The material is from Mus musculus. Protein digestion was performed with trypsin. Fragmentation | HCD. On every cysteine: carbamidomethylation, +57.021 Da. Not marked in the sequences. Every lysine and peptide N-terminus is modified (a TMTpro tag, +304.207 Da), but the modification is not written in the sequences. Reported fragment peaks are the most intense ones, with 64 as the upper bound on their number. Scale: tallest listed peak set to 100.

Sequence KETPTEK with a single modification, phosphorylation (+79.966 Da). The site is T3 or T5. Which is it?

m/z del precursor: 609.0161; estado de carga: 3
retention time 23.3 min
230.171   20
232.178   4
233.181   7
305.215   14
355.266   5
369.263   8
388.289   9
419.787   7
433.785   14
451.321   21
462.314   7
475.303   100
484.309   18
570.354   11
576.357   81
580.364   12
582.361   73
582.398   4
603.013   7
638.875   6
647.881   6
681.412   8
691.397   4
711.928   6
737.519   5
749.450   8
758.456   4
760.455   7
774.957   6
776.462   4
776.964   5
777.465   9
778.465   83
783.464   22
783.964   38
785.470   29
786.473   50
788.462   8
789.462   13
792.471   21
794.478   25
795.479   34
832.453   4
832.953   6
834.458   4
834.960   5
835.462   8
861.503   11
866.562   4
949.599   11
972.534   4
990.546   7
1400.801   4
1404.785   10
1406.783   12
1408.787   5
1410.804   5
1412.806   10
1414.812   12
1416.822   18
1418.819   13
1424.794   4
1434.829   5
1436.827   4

A fit to y3 at 681.412 and y4 at 778.465 is obtained with T3 and not with T5. Modified at T3: KET[Phospho]PTEK.

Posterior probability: 99%
What each peak is: 305.215 is whole tag | 369.263 is b1++ | 433.785 is b2++ | 451.321 is y1 | 475.303 is b3-H3PO4++ | 576.357 is prec-H3PO4+++ | 580.364 is y2 | 603.013 is prec-H2O+++ | 638.875 is b6-H3PO4++ | 681.412 is y3 | 737.519 is b1 | 760.455 is y4-H2O | 778.465 is y4 | 861.503 is y5-H3PO4 | 866.562 is b2 | 949.599 is b3-H3PO4 | 990.546 is y6-H3PO4